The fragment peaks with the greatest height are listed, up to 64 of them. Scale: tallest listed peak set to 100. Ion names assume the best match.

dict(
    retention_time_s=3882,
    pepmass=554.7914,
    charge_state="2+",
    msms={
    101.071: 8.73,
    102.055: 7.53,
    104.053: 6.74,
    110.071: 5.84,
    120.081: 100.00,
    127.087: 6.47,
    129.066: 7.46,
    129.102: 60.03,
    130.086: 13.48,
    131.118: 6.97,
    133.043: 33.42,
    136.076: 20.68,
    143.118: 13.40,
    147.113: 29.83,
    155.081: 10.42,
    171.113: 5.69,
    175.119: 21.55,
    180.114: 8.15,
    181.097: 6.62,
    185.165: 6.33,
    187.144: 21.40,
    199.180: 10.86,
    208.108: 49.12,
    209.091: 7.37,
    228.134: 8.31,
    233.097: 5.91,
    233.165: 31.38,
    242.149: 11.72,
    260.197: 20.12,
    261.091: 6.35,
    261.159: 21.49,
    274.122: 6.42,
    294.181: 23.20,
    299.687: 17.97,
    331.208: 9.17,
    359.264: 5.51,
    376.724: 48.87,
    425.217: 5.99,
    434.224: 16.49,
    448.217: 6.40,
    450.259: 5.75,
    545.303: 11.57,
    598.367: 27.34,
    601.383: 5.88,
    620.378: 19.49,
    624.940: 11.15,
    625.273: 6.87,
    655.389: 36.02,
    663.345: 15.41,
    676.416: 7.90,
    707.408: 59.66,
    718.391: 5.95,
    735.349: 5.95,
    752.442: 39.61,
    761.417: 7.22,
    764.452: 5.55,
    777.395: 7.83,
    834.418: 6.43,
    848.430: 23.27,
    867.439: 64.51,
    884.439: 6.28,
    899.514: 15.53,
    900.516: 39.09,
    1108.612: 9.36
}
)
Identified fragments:
147.113,y1
260.197,y2
359.264,y3
620.378,y6
707.408,y7
867.439,y8
434.224,y8++
129.066,b2
242.149,b3
129.102,y1-H2O
130.086,y1-NH3
425.217,y8-H2O++
101.071,a2
120.081,immonium F
133.043,immonium C(cam)
Match: AGLC[+57.0215]SGGFVLK
Confidence: good, 90%
PTMs: carbamidomethylation on C4 | Elemental formula: C49H81N13O14S | Theoretical neutral mass: 1107.5747 Da | Share of listed intensity explained: 39% | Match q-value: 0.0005 | Protein: Uncharacterized protein (DWX27_13675, A0A3E4KXT1) | Taxon: Bacteroides intestinalis | Order not shown by the fragments: A1-G2, G6-F8

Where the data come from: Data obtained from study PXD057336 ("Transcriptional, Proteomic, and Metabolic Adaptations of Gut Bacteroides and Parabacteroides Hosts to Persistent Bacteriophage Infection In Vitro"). Protease: trypsin. Recorded with HCD fragmentation (instrument: Orbitrap Exploris 480).